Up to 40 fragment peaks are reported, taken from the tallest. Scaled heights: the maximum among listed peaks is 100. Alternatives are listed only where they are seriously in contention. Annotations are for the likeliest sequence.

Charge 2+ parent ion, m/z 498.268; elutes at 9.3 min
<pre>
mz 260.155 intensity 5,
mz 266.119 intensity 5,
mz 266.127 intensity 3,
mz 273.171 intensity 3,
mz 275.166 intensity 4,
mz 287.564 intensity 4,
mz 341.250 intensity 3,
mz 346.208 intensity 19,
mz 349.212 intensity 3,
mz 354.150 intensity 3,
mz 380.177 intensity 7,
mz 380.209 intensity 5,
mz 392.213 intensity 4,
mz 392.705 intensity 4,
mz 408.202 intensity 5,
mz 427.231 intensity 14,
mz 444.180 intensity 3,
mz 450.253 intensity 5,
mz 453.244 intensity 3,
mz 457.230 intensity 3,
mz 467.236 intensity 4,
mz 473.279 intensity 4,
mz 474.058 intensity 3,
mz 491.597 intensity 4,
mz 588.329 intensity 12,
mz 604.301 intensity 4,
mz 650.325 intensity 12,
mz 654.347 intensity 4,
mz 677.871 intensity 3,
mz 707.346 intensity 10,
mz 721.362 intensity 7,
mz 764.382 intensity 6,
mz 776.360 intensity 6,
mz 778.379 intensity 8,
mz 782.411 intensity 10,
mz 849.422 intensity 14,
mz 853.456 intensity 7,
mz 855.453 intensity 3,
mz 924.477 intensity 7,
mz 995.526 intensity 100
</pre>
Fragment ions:
275.166  y3+ +GAK
346.208  y4+ +A
588.329  y6+ +LE
782.411  y7+ +H(+57.02)
853.456  y8+ +A
427.231  y8++
924.477  y9+ +A
408.202  b4+
650.325  b6+ +LE
721.362  b7+ +A
778.379  b8+ +G
849.422  b9+ +A
995.526  parent+
Proposed peptide: AAAH(+57.02)LEAGAK (0.90)
Modifications: carbamidomethylation on H4 | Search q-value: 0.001 | Protein match: Glyceraldehyde 3-phosphate dehydrogenase (CCNA_03358, A0A0H3CEP3) | Position in protein: 108-117 | Species: Caulobacter vibrioides | Order not shown by the fragments: L5-E6

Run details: The biological source of the sample is Caulobacter vibrioides NA1000. Enzyme: trypsin. The instrument used was timsTOF Pro.